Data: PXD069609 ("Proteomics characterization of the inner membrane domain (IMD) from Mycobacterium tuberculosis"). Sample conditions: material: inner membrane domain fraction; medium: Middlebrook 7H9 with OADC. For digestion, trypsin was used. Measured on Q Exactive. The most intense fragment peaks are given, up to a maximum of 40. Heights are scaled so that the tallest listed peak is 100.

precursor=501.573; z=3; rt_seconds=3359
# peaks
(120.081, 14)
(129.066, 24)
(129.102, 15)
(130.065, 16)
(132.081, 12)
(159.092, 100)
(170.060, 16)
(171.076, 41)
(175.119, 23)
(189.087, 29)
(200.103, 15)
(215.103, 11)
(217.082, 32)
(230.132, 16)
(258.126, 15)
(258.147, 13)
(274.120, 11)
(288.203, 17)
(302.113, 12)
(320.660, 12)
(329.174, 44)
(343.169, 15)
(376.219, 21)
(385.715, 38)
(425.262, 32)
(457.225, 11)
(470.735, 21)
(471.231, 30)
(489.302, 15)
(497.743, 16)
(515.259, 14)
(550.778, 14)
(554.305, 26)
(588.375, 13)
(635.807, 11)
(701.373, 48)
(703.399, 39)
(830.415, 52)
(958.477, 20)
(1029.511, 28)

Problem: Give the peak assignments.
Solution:
175.119	y1
288.203	y2
425.262	y3
554.305	y4
701.373	y5
830.415	y6
958.477	y7
1029.511	y8
515.259	y8 2+
550.778	y9 2+
217.082	b2
470.735	y7-H2O 2+
471.231	y7-NH3 2+
189.087	a2
200.103	internal AQ
230.132	internal WA-CO
258.126	internal WA
274.120	internal DW-CO
302.113	internal DW
457.225	internal WAAQ
120.081	imm(F)
159.092	imm(W)

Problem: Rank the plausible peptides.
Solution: TDWAAQEFEHLR 99%

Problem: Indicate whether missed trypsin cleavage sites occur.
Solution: No missed sites.